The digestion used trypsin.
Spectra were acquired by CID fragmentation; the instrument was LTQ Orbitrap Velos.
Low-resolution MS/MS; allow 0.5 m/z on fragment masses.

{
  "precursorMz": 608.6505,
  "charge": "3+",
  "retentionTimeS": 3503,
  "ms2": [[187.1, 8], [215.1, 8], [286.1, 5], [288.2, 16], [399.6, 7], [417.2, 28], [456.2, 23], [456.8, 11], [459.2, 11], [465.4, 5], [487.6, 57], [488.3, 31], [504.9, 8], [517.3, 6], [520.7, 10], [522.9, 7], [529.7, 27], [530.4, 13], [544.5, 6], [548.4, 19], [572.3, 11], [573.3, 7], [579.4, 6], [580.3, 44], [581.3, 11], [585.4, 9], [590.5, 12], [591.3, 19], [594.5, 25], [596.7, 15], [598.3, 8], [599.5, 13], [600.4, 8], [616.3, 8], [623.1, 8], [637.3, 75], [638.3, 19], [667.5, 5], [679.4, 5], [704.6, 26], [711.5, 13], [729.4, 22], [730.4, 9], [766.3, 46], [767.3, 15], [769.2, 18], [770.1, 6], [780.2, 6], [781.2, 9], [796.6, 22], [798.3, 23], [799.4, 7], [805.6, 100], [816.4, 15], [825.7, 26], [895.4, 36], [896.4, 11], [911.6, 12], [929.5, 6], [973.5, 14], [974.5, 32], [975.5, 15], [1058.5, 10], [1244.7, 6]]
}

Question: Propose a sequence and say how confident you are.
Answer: TIASGSVLSLEEGYELR
Match confidence: 99%

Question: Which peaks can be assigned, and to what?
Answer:
* 288.2 = y2
* 417.2 = y3
* 580.3 = y4
* 637.3 = y5
* 766.3 = y6
* 895.4 = y7
* 504.9 = y8++
* 548.4 = y9++
* 805.6 = y15++
* 215.1 = b2
* 286.1 = b3
* 517.3 = b6
* 616.3 = b7
* 729.4 = b8
* 816.4 = b9
* 929.5 = b10
* 465.4 = b10++
* 1058.5 = b11
* 529.7 = b11++
* 594.5 = b12++
* 1244.7 = b13
* 623.1 = b13++
* 704.6 = b14++
* 769.2 = b15++
* 825.7 = b16++
* 796.6 = y15-H2O++
* 598.3 = b7-H2O
* 911.6 = b10-H2O
* 456.2 = b10-H2O++
* 520.7 = b11-H2O++
* 585.4 = b12-H2O++
* 187.1 = a2
* 581.3 = y4 iso1
* 638.3 = y5 iso1
* 730.4 = b8 iso1
* 767.3 = y6 iso1
* 896.4 = y7 iso1

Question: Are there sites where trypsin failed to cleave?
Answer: No site was missed.

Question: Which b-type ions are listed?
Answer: b2, b3, b6, b7, b8, b9, b10, b11, b12, b13, b14, b15 and b16.

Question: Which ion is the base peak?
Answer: At m/z 805.6 the ion is y15++, which denotes the last 15 residues (ASGSVLSLEEGYELR), charge 2+.

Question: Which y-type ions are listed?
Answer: y2, y3, y4, y5, y6, y7, y8, y9 and y15.